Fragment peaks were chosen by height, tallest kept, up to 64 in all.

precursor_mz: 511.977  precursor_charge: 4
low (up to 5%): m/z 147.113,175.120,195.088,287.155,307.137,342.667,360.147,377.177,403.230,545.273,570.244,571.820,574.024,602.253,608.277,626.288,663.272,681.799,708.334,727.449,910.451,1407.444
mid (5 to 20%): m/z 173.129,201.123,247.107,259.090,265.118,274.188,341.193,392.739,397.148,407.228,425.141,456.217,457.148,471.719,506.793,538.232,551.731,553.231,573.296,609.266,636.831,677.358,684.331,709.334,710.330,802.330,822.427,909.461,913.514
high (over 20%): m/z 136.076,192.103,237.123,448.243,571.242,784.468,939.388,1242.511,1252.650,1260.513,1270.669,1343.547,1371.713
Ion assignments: 147.113 is y1 +K, 341.193 is y3 +GH, 456.217 is y4 +D, 571.242 is y5 +D, 684.331 is y6 +L, 342.667 is y6^2, 195.088 is b2 +HG, 457.148 is b4 +DM(ox), 570.244 is b5 +L, 802.330 is b7 +TM, 939.388 is b8 +H, 551.731 is b9^2 +Y, 602.253 is b10^2 +T, 1260.513 is b11 +G, 553.231 is y5-H2O, 1242.511 is b11-H2O, 1343.547 is b12-H2O, 425.141 is int DDGH, 136.076 is immonium Y
Best hit: HGDM(ox)LTMHYTGTLDDGHK
How sure: high
Mods: oxidation on M4
Molecular formula: C85H129N25O30S2
Calculated mass: 2043.8779 Da
Source protein: peptidylprolyl isomerase (LOC118277063, A0A9R0DFR9)
Location: 42-59
Organism: Spodoptera frugiperda
Order taken from the database: H1-G2, D3-M4, T6-M7, G16-H17

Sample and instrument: The study covers Spodoptera frugiperda and Trichoplusia ni. The sample: strain: High Five; material: cells; extract: tryptic peptides, high pH reversed-phase prefractionated; method: MaxQuant Andromeda peak list, HCD FTMS. The enzyme used for digestion was trypsin. Fragment m/z values are singly charged equivalents where a charge could be assigned, and as recorded otherwise.